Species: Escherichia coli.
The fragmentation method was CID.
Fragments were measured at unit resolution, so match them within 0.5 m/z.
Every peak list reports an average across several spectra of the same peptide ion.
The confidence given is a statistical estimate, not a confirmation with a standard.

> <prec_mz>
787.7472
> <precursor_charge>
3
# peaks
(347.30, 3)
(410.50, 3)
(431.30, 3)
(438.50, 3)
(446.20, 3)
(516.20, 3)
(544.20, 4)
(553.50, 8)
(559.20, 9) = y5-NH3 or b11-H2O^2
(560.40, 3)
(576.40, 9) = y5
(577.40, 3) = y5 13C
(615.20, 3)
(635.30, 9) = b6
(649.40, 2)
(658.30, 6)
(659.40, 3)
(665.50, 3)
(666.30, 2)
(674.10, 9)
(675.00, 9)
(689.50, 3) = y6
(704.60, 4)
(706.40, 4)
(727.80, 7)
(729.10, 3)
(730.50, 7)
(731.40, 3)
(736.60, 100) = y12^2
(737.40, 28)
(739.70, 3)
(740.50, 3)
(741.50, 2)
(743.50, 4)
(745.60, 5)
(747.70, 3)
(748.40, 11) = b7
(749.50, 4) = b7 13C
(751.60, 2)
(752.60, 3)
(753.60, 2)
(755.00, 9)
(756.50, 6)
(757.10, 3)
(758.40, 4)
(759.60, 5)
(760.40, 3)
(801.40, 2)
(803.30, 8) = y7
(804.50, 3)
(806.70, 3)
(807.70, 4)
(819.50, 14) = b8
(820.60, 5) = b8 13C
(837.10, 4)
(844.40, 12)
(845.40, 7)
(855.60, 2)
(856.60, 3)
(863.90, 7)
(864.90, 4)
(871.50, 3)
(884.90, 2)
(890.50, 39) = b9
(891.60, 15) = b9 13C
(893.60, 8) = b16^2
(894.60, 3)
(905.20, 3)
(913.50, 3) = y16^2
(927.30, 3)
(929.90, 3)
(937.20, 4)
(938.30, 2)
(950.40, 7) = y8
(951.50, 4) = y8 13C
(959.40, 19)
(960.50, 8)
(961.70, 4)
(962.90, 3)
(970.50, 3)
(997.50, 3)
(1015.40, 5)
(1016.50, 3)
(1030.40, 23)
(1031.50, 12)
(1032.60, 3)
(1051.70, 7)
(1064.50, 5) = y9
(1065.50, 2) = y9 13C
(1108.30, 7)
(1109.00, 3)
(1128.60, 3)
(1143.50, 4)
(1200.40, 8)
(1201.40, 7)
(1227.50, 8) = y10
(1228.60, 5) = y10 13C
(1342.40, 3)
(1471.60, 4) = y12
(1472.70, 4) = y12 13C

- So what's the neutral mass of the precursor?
  The neutral mass is 2360.220 Da, from (m/z − 1.00728) × 3.

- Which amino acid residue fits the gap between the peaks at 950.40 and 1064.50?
  Taking the difference yields 114.10, in agreement with asparagine (N), residue mass 114.04.

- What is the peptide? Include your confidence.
  AHDVIVIAAPM[Oxidation]YNFNISTQLK
Reliability: 99%

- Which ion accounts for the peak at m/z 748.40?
  m/z 748.40 is assigned as b7, that is, the first 7 residues (AHDVIVI), charge 1+.

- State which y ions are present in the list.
  y5, y6, y7, y8, y9, y10, y12 and y16.